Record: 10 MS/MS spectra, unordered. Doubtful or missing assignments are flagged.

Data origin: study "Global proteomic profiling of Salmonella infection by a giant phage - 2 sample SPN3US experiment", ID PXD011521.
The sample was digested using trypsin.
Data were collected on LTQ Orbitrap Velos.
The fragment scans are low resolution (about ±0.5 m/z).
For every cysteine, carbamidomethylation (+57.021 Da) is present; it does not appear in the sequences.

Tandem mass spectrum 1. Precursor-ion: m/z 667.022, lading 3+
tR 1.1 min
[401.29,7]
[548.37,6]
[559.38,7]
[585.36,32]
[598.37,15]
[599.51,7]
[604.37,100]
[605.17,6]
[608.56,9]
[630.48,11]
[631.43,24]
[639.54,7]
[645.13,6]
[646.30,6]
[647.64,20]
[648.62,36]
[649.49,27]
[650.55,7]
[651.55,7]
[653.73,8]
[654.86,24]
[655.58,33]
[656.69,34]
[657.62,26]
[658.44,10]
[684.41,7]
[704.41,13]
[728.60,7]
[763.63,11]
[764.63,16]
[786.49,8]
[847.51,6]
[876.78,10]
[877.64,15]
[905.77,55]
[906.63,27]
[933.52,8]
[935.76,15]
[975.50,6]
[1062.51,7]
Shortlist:
* GMGPEN(+0.98)TLILIDGKPVTSR: very weak
* GMGPENTLILIDGKPVTSR picked at isotope +1: very weak
The 1 Da shift has two readings: isotope or deamidation.
Precursor neutral mass: 1998.044 Da
Assignments, taking the likeliest candidate:
[401.29,7] "unknown"
[548.37,6] "unknown"
[559.38,7] "y5"
[585.36,32] "y16^3+"
[598.37,15] "unknown"
[599.51,7] "unknown"
[604.37,100] "y17^3+"
[605.17,6] "unknown"
[608.56,9] "unknown"
[630.48,11] "unknown"
[631.43,24] "unknown"
[639.54,7] "unknown"
[645.13,6] "unknown"
[646.30,6] "unknown"
[647.64,20] "y12-18^2+ or b13-18^2+"
[648.62,36] "unknown"
[649.49,27] "unknown"
[650.55,7] "unknown"
[651.55,7] "unknown"
[653.73,8] "unknown"
[654.86,24] "unknown"
[655.58,33] "unknown"
[656.69,34] "y12^2+ or b13^2+"
[657.62,26] "unknown"
[658.44,10] "unknown"
[684.41,7] "unknown"
[704.41,13] "unknown"
[728.60,7] "unknown"
[763.63,11] "unknown"
[764.63,16] "y14^2+"
[786.49,8] "unknown"
[847.51,6] "unknown"
[876.78,10] "unknown"
[877.64,15] "y16^2+"
[905.77,55] "y17^2+"
[906.63,27] "unknown"
[933.52,8] "unknown"
[935.76,15] "unknown"
[975.50,6] "unknown"
[1062.51,7] "unknown"

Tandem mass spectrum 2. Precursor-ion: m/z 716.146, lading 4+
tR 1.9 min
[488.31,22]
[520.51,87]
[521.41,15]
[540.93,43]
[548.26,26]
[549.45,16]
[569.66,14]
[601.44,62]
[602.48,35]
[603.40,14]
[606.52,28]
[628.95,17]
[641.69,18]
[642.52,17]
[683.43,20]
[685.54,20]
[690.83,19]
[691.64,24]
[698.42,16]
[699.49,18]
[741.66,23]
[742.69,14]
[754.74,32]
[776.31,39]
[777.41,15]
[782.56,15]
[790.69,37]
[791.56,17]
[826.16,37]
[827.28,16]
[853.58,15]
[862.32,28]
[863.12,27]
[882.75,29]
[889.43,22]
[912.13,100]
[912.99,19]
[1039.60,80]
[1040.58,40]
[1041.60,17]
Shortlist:
* AQILQQAGTSVLAQ(+0.98)ANQVPQNVLSLLR: very weak
* AQ(+0.98)ILQQAGTSVLAQANQVPQNVLSLLR: very weak
* AQILQQ(+0.98)AGTSVLAQANQVPQNVLSLLR: very weak
* AQILQ(+0.98)QAGTSVLAQANQVPQNVLSLLR: very weak
These differ only in where the modification sits.
Precursor neutral mass: 2860.555 Da
Assignments, taking the likeliest candidate:
[488.31,22] "y4"
[520.51,87] "y9^2+"
[521.41,15] "unknown"
[540.93,43] "unknown"
[548.26,26] "unknown"
[549.45,16] "unknown"
[569.66,14] "unknown"
[601.44,62] "y5"
[602.48,35] "unknown"
[603.40,14] "unknown"
[606.52,28] "unknown"
[628.95,17] "unknown"
[641.69,18] "b13^2+"
[642.52,17] "unknown"
[683.43,20] "y6-17"
[685.54,20] "unknown"
[690.83,19] "unknown"
[691.64,24] "unknown"
[698.42,16] "unknown"
[699.49,18] "unknown"
[741.66,23] "b15^2+"
[742.69,14] "unknown"
[754.74,32] "unknown"
[776.31,39] "unknown"
[777.41,15] "unknown"
[782.56,15] "unknown"
[790.69,37] "y14^2+"
[791.56,17] "unknown"
[826.16,37] "y15^2+"
[827.28,16] "unknown"
[853.58,15] "b17-18^2+"
[862.32,28] "b17^2+"
[863.12,27] "unknown"
[882.75,29] "unknown"
[889.43,22] "unknown"
[912.13,100] "b18^2+"
[912.99,19] "unknown"
[1039.60,80] "y9"
[1040.58,40] "y9 isotope"
[1041.60,17] "unknown"

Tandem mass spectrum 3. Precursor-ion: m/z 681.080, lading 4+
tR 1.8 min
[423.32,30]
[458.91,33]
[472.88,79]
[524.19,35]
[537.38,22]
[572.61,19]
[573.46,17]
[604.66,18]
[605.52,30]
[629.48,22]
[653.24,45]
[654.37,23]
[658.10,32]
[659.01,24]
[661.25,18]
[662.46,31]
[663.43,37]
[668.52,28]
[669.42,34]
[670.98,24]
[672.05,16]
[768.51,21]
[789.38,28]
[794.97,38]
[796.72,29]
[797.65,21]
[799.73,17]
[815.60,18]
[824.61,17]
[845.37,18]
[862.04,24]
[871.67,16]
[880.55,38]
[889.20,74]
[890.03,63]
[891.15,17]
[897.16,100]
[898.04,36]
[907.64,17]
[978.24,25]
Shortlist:
* AHYVLM(+15.99)NVEAPQ(+0.98)EVIDELETTFR: weak
* AHYVLM(+15.99)NVEAPQEVIDELETTFR picked at isotope +1: very weak
* AH(+15.99)YVLMNVEAPQ(+0.98)EVIDELETTFR: very weak
Precursor neutral mass: 2720.291 Da
Assignments, taking the likeliest candidate:
[423.32,30] "y3 or b7^2+"
[458.91,33] "unknown"
[472.88,79] "b8^2+"
[524.19,35] "y4"
[537.38,22] "b9^2+"
[572.61,19] "unknown"
[573.46,17] "unknown"
[604.66,18] "unknown"
[605.52,30] "unknown"
[629.48,22] "unknown"
[653.24,45] "y5"
[654.37,23] "y5 isotope"
[658.10,32] "unknown"
[659.01,24] "unknown"
[661.25,18] "unknown"
[662.46,31] "unknown"
[663.43,37] "unknown"
[668.52,28] "unknown"
[669.42,34] "unknown"
[670.98,24] "unknown"
[672.05,16] "unknown"
[768.51,21] "unknown"
[789.38,28] "y13^2+"
[794.97,38] "unknown"
[796.72,29] "unknown"
[797.65,21] "unknown"
[799.73,17] "b14^2+"
[815.60,18] "unknown"
[824.61,17] "unknown"
[845.37,18] "b7"
[862.04,24] "unknown"
[871.67,16] "unknown"
[880.55,38] "unknown"
[889.20,74] "y15^2+"
[890.03,63] "unknown"
[891.15,17] "unknown"
[897.16,100] "unknown"
[898.04,36] "unknown"
[907.64,17] "unknown"
[978.24,25] "unknown"

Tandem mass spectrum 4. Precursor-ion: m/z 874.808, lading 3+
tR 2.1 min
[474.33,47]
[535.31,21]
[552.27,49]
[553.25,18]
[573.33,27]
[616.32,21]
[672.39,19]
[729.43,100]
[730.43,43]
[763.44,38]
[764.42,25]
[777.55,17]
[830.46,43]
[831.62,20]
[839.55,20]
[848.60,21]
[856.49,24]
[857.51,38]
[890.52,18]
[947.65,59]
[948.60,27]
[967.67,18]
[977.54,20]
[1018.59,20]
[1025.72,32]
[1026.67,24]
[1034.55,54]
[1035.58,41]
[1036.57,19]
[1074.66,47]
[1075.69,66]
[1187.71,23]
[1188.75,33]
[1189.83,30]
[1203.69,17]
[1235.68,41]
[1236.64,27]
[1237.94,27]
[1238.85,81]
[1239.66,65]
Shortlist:
* LGAN(+0.98)PVPLQLAIGAEEAFTGVVDLVK: moderate
* LGANPVPLQLAIGAEEAFTGVVDLVK picked at isotope +1: very weak
Precursor neutral mass: 2621.402 Da
Assignments, taking the likeliest candidate:
[474.33,47] "y4"
[535.31,21] "b6-18"
[552.27,49] "unknown"
[553.25,18] "unknown"
[573.33,27] "y5"
[616.32,21] "unknown"
[672.39,19] "y6"
[729.43,100] "y7"
[730.43,43] "y7 isotope"
[763.44,38] "b8"
[764.42,25] "unknown"
[777.55,17] "unknown"
[830.46,43] "y8"
[831.62,20] "y8 isotope"
[839.55,20] "unknown"
[848.60,21] "unknown"
[856.49,24] "unknown"
[857.51,38] "unknown"
[890.52,18] "unknown"
[947.65,59] "b19^2+"
[948.60,27] "unknown"
[967.67,18] "unknown"
[977.54,20] "y9"
[1018.59,20] "unknown"
[1025.72,32] "b21^2+"
[1026.67,24] "unknown"
[1034.55,54] "unknown"
[1035.58,41] "unknown"
[1036.57,19] "unknown"
[1074.66,47] "unknown"
[1075.69,66] "unknown"
[1187.71,23] "unknown"
[1188.75,33] "b12"
[1189.83,30] "b12 isotope"
[1203.69,17] "unknown"
[1235.68,41] "unknown"
[1236.64,27] "unknown"
[1237.94,27] "unknown"
[1238.85,81] "b25^2+"
[1239.66,65] "unknown"

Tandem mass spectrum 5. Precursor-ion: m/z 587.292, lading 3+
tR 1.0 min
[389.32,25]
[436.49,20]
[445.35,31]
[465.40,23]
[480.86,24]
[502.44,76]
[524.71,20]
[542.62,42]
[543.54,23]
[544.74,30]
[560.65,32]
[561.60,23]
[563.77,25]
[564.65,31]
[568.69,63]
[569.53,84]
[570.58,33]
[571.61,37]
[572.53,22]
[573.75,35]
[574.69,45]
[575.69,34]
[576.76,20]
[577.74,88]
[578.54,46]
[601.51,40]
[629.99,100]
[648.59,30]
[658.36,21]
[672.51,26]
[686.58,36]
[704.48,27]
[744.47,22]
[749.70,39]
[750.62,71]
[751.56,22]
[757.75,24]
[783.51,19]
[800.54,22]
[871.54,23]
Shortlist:
* YDDAPNNVAQAVIE(+14.02)AR: strong
Theoretical neutral mass: 1758.8537 Da
Precursor neutral mass: 1758.854 Da
Order taken from the database: Y1-A4, P5-V8, E14-R16
Assignments:
[389.32,25] "y3"
[436.49,20] "y8^2+ or b8-18^2+"
[445.35,31] "b8^2+"
[465.40,23] "b4"
[480.86,24] "b9^2+"
[502.44,76] "y4"
[524.71,20] "unknown"
[542.62,42] "unknown"
[543.54,23] "unknown"
[544.74,30] "b10^2+"
[560.65,32] "unknown"
[561.60,23] "unknown"
[563.77,25] "unknown"
[564.65,31] "unknown"
[568.69,63] "unknown"
[569.53,84] "unknown"
[570.58,33] "unknown"
[571.61,37] "unknown"
[572.53,22] "unknown"
[573.75,35] "unknown"
[574.69,45] "unknown"
[575.69,34] "unknown"
[576.76,20] "unknown"
[577.74,88] "unknown"
[578.54,46] "unknown"
[601.51,40] "y5"
[629.99,100] "b12^2+"
[648.59,30] "y12^2+"
[658.36,21] "b6-18"
[672.51,26] "y6"
[686.58,36] "b13^2+"
[704.48,27] "unknown"
[744.47,22] "unknown"
[749.70,39] "unknown"
[750.62,71] "unknown"
[751.56,22] "unknown"
[757.75,24] "unknown"
[783.51,19] "y7-17"
[800.54,22] "y7"
[871.54,23] "y8"

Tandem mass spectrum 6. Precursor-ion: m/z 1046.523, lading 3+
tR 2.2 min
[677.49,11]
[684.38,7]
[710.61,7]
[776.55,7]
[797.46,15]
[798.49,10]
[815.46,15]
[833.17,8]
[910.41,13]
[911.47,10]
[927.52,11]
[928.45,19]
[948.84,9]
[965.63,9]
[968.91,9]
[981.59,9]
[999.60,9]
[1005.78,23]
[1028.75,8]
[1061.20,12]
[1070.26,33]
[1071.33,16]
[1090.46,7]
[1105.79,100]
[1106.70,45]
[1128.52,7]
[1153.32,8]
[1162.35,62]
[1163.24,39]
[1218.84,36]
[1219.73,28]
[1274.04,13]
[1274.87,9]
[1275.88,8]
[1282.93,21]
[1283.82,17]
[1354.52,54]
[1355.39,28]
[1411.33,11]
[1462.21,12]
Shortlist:
* SETIE(+14.02)QLIAEDETLDANELGEILHAIEK: very weak
* SE(+14.02)TIEQLIAEDETLDANELGEILHAIEK: very weak
These differ only in where the modification sits.
Precursor neutral mass: 3136.547 Da
Assignments, taking the likeliest candidate:
[677.49,11] "unknown"
[684.38,7] "b6-18"
[710.61,7] "y6"
[776.55,7] "y14^2+"
[797.46,15] "b7-18"
[798.49,10] "b7-18 isotope"
[815.46,15] "b7"
[833.17,8] "y15^2+"
[910.41,13] "b8-18"
[911.47,10] "unknown"
[927.52,11] "unknown"
[928.45,19] "b8"
[948.84,9] "unknown"
[965.63,9] "unknown"
[968.91,9] "unknown"
[981.59,9] "b9-18"
[999.60,9] "b9"
[1005.78,23] "y18^2+"
[1028.75,8] "unknown"
[1061.20,12] "y19-18^2+"
[1070.26,33] "y19^2+"
[1071.33,16] "unknown"
[1090.46,7] "unknown"
[1105.79,100] "y20^2+"
[1106.70,45] "unknown"
[1128.52,7] "b10"
[1153.32,8] "y21-18^2+"
[1162.35,62] "y21^2+"
[1163.24,39] "unknown"
[1218.84,36] "y22^2+"
[1219.73,28] "unknown"
[1274.04,13] "unknown"
[1274.87,9] "unknown"
[1275.88,8] "unknown"
[1282.93,21] "y23^2+"
[1283.82,17] "unknown"
[1354.52,54] "y24^2+"
[1355.39,28] "unknown"
[1411.33,11] "unknown"
[1462.21,12] "unknown"

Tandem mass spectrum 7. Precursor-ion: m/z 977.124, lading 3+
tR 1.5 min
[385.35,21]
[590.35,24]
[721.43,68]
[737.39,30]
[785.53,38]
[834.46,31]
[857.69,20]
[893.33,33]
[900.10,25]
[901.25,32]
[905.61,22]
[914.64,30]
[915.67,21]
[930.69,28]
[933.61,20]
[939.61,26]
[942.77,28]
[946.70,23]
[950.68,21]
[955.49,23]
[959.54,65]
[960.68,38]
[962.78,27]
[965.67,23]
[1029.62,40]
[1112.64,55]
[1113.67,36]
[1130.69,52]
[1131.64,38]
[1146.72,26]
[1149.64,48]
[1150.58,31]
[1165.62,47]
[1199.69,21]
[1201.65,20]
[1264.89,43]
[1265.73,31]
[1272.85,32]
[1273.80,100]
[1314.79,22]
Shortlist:
* VTAIPSDFVTVASTETCPFAIMANEEK picked at isotope +1: very weak
Precursor neutral mass: 2928.350 Da (M+1 peak)
Assignments:
[385.35,21] "b4"
[590.35,24] "y5"
[721.43,68] "y6"
[737.39,30] "unknown"
[785.53,38] "unknown"
[834.46,31] "y7"
[857.69,20] "unknown"
[893.33,33] "unknown"
[900.10,25] "y16^2+"
[901.25,32] "unknown"
[905.61,22] "y8"
[914.64,30] "unknown"
[915.67,21] "unknown"
[930.69,28] "b9 or b18-17^2+"
[933.61,20] "unknown"
[939.61,26] "unknown"
[942.77,28] "unknown"
[946.70,23] "unknown"
[950.68,21] "unknown"
[955.49,23] "unknown"
[959.54,65] "unknown"
[960.68,38] "unknown"
[962.78,27] "unknown"
[965.67,23] "unknown"
[1029.62,40] "unknown"
[1112.64,55] "b11-18"
[1113.67,36] "b11-18 isotope"
[1130.69,52] "b11"
[1131.64,38] "b11 isotope"
[1146.72,26] "unknown"
[1149.64,48] "y10"
[1150.58,31] "y10 isotope"
[1165.62,47] "unknown"
[1199.69,21] "unknown"
[1201.65,20] "b12"
[1264.89,43] "unknown"
[1265.73,31] "unknown"
[1272.85,32] "y23^2+"
[1273.80,100] "unknown"
[1314.79,22] "unknown"

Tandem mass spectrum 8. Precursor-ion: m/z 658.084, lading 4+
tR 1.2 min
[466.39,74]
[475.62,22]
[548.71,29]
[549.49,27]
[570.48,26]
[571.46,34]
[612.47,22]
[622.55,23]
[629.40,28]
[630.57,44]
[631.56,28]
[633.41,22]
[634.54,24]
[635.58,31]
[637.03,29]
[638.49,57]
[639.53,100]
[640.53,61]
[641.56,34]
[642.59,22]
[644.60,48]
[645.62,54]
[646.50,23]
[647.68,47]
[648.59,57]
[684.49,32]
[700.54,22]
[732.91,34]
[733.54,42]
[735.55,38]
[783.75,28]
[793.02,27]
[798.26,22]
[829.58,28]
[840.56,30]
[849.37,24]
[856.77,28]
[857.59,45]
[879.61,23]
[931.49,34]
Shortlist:
* TNGEVTLAGGATSPLTGGLPATATEDVK picked at isotope +1: weak
* TN(+0.98)GEVTLAGGATSPLTGGLPATATEDVK: very weak
The 1 Da shift has two readings: isotope or deamidation.
Precursor neutral mass: 2628.307 Da (M+1 peak)
Assignments, taking the likeliest candidate:
[466.39,74] "unknown"
[475.62,22] "unknown"
[548.71,29] "unknown"
[549.49,27] "unknown"
[570.48,26] "unknown"
[571.46,34] "unknown"
[612.47,22] "unknown"
[622.55,23] "unknown"
[629.40,28] "unknown"
[630.57,44] "unknown"
[631.56,28] "unknown"
[633.41,22] "unknown"
[634.54,24] "unknown"
[635.58,31] "unknown"
[637.03,29] "unknown"
[638.49,57] "unknown"
[639.53,100] "unknown"
[640.53,61] "unknown"
[641.56,34] "unknown"
[642.59,22] "unknown"
[644.60,48] "unknown"
[645.62,54] "unknown"
[646.50,23] "unknown"
[647.68,47] "unknown"
[648.59,57] "unknown"
[684.49,32] "unknown"
[700.54,22] "unknown"
[732.91,34] "unknown"
[733.54,42] "unknown"
[735.55,38] "y15^2+"
[783.75,28] "unknown"
[793.02,27] "b18^2+"
[798.26,22] "unknown"
[829.58,28] "y17^2+"
[840.56,30] "b19-18^2+"
[849.37,24] "b19^2+"
[856.77,28] "unknown"
[857.59,45] "unknown"
[879.61,23] "unknown"
[931.49,34] "y9"

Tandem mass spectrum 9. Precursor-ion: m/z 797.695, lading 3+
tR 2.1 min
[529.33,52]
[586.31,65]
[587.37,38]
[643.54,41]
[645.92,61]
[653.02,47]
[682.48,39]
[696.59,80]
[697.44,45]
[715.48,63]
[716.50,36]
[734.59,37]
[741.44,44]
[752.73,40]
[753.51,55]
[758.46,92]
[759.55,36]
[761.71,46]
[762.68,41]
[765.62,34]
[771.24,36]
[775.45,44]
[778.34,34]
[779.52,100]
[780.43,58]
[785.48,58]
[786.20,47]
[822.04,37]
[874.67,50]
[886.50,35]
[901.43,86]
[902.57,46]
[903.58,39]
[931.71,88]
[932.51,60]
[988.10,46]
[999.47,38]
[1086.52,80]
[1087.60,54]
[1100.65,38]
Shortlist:
* GETQINDQLTGFGQWEYEFK picked at isotope +1: moderate
* GETQINDQLTGFGQ(+0.98)WEYEFK: very weak
The 1 Da shift has two readings: isotope or deamidation.
Precursor neutral mass: 2390.063 Da (M+1 peak)
Assignments, taking the likeliest candidate:
[529.33,52] "b5"
[586.31,65] "y4"
[587.37,38] "unknown"
[643.54,41] "unknown"
[645.92,61] "y10^2+"
[653.02,47] "b12^2+"
[682.48,39] "unknown"
[696.59,80] "y11^2+"
[697.44,45] "unknown"
[715.48,63] "y5"
[716.50,36] "y5 isotope"
[734.59,37] "unknown"
[741.44,44] "unknown"
[752.73,40] "unknown"
[753.51,55] "unknown"
[758.46,92] "b7"
[759.55,36] "b7 isotope"
[761.71,46] "unknown"
[762.68,41] "unknown"
[765.62,34] "unknown"
[771.24,36] "unknown"
[775.45,44] "unknown"
[778.34,34] "unknown"
[779.52,100] "unknown"
[780.43,58] "unknown"
[785.48,58] "unknown"
[786.20,47] "unknown"
[822.04,37] "unknown"
[874.67,50] "y14^2+"
[886.50,35] "b8"
[901.43,86] "y6"
[902.57,46] "y6 isotope"
[903.58,39] "unknown"
[931.71,88] "y15^2+"
[932.51,60] "unknown"
[988.10,46] "y16^2+"
[999.47,38] "b9"
[1086.52,80] "y8"
[1087.60,54] "y8 isotope"
[1100.65,38] "b10"

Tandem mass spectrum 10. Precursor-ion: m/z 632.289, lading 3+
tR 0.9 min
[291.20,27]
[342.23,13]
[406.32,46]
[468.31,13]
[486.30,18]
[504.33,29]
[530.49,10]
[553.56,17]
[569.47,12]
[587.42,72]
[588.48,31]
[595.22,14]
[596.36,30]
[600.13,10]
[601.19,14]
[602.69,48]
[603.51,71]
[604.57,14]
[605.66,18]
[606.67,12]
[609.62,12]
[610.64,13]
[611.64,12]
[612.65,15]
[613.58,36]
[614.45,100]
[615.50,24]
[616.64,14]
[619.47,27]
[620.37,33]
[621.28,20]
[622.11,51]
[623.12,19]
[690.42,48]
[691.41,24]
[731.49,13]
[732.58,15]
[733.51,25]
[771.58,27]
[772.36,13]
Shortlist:
* MIQEQ(+0.98)TM(+15.99)LNVADNSGAR: very weak
* M(+15.99)IQEQ(+0.98)TMLNVADNSGAR: very weak
* M(+15.99)IQ(+0.98)EQTMLNVADNSGAR: very weak
* M(+15.99)IQEQTMLN(+0.98)VADNSGAR: very weak
These differ only in where the modification sits.
Precursor neutral mass: 1893.845 Da
Assignments, taking the likeliest candidate:
[291.20,27] "unknown"
[342.23,13] "unknown"
[406.32,46] "unknown"
[468.31,13] "unknown"
[486.30,18] "unknown"
[504.33,29] "y5"
[530.49,10] "unknown"
[553.56,17] "unknown"
[569.47,12] "unknown"
[587.42,72] "unknown"
[588.48,31] "unknown"
[595.22,14] "unknown"
[596.36,30] "unknown"
[600.13,10] "unknown"
[601.19,14] "unknown"
[602.69,48] "unknown"
[603.51,71] "b10^2+"
[604.57,14] "unknown"
[605.66,18] "unknown"
[606.67,12] "unknown"
[609.62,12] "unknown"
[610.64,13] "unknown"
[611.64,12] "unknown"
[612.65,15] "unknown"
[613.58,36] "unknown"
[614.45,100] "unknown"
[615.50,24] "unknown"
[616.64,14] "unknown"
[619.47,27] "y6"
[620.37,33] "unknown"
[621.28,20] "unknown"
[622.11,51] "unknown"
[623.12,19] "unknown"
[690.42,48] "y7"
[691.41,24] "y7 isotope"
[731.49,13] "unknown"
[732.58,15] "b6"
[733.51,25] "unknown"
[771.58,27] "unknown"
[772.36,13] "unknown"